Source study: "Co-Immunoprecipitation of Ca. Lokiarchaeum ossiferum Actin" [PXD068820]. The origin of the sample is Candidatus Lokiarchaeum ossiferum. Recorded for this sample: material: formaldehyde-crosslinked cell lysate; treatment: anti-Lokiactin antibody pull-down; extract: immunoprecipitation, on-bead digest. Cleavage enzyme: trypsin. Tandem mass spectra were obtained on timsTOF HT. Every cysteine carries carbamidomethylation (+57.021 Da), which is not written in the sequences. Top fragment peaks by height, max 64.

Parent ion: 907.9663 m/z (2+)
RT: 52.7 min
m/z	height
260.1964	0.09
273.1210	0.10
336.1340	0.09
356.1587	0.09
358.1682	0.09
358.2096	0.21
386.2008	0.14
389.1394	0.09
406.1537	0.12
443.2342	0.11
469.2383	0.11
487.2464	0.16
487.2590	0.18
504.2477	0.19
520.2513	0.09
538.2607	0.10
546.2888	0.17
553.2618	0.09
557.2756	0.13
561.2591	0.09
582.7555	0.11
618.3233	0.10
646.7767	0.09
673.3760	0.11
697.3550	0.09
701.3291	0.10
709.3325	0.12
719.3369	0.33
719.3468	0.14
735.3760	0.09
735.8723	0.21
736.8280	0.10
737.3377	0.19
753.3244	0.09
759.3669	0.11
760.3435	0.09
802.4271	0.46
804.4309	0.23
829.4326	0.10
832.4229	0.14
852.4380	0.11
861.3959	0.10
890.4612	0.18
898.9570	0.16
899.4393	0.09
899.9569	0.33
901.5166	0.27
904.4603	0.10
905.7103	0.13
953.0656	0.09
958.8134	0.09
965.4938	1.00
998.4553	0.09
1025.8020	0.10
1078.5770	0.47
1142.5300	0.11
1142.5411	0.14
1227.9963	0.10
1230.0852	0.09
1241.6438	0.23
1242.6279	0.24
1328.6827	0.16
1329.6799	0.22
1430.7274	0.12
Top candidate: SAGGLTSYIYEGNELIK, 99%
PTMs: none | Calculated mass: 1813.9098 Da | Bonds covered: 9 of 16 | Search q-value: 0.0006 | Precursor neutral mass: 1813.918 Da
Ion assignments: 260.1964 [y2]; 273.1210 [b4]; 358.2096 [a5]; 386.2008 [b5]; 469.2383 [b6-H2O]; 487.2464 [b6]; 673.3760 [y6]; 719.3369 [b8-H2O]; 737.3377 [b8]; 802.4271 [y7]; 832.4229 [b9-H2O]; 898.9570 [precursor-H2O^2]; 899.4393 [precursor-NH3^2]; 965.4938 [y8]; 1078.5770 [y9]; 1142.5411 [b11]; 1241.6438 [y10]; 1328.6827 [y11]; 1329.6799 [y11 13C]